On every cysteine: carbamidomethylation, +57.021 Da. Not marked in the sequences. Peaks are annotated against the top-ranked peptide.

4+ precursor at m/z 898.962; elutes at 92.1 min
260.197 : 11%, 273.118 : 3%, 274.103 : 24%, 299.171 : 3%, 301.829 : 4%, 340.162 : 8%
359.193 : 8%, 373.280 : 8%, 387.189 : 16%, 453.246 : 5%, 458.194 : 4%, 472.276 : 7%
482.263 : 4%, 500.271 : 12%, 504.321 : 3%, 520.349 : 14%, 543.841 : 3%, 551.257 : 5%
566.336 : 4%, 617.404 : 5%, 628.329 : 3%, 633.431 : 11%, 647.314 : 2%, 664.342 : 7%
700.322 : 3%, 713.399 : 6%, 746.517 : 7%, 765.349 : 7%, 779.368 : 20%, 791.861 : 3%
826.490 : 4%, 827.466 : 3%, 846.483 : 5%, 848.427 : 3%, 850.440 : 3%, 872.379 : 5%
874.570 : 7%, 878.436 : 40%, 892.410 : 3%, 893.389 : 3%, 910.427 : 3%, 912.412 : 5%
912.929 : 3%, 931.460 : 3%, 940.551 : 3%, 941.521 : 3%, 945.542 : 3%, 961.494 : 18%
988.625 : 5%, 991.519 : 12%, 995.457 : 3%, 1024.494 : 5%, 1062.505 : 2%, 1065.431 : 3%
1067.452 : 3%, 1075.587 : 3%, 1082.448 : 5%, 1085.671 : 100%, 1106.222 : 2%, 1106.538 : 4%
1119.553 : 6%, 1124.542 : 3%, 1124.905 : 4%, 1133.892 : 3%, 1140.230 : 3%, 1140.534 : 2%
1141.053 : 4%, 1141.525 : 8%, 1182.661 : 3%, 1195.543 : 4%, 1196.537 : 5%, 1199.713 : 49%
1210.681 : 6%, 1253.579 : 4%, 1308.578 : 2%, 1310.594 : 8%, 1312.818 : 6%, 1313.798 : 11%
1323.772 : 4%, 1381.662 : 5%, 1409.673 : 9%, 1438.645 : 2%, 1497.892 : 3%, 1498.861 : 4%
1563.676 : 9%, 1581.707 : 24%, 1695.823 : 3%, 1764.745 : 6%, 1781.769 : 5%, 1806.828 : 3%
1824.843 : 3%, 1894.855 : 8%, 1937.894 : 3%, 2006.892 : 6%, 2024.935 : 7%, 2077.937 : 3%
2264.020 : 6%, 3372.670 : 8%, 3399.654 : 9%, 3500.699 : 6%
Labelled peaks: y2+ (260.197), y3+ (373.280), y4+ (520.349), y5+ (633.431), y6+ (746.517), y7+ (874.570), y8+ (988.625), y9+ (1085.671), y10+ (1199.713), y11+ (1312.818), y13+ (1497.892), b3+ (274.103), b4+ (387.189), b5+ (500.271), b6+ (628.329), b10+ (1024.494), b12+ (1253.579), b13+ (1310.594), b14+ (1409.673), b16+ (1581.707), b18++ (912.412), b19+ (1937.894), b20+ (2024.935), y17-NH3++ (941.521), b5-H2O+ (482.263), b16-H2O+ (1563.676), b18-NH3+ (1806.828), b20-H2O+ (2006.892), b21-H2O+ (2077.937), b23-NH3+ (2264.020), a4+ (359.193), a5+ (472.276), a14+ (1381.662), internal NSA (273.118), internal NAL (299.171), internal PNQ (340.162), internal PNQI (453.246), internal PNQIIF (713.399)
First choice: TGDLIQTSAHNDGVGDIENSANALNPNQIIFILK (0.99)
Formula: C155H250N44O54
Theoretical neutral mass: 3591.8169 Da
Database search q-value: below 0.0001
Source protein: DAGKc domain-containing protein (SMACR_01011, A0A8S8ZV22)
Location: 117-150
Protein's organism: Sordaria macrospora
Precursor neutral mass: 3591.819 Da
Residues the ladder does not order: T1-D3, T7-H10, N11-D12, G15-D16, I17-E18, N22-A23, L33-K34

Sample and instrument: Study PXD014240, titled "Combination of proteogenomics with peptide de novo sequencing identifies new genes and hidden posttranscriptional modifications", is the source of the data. The sample material stems from Sordaria macrospora. Enzyme used for proteolysis: trypsin.